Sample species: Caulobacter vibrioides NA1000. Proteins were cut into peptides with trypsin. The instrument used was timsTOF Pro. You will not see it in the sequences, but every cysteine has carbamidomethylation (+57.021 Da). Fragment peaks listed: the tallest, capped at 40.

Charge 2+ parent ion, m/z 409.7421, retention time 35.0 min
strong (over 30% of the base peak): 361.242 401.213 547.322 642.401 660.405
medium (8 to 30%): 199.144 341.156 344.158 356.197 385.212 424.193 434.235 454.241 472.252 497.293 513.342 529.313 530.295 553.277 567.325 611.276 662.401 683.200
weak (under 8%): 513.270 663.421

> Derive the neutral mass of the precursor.
A neutral mass of 817.470 Da follows from (m/z − 1.00728) × 2.

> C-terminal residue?
Lysine (K)

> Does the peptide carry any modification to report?
No, nothing to report.

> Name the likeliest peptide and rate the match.
SALWTLK, fairly confident

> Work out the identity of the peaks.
{"547.322": "y4", "361.242": "y3", "642.401": "y5-H2O", "660.405": "y5", "529.313": "y4-H2O", "530.295": "y4-NH3", "472.252": "int(ALWT)"}

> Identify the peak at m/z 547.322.
m/z 547.322 corresponds to y4, i.e. the last 4 residues (WTLK), charge 1+.

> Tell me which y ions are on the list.
y3, y4 and y5.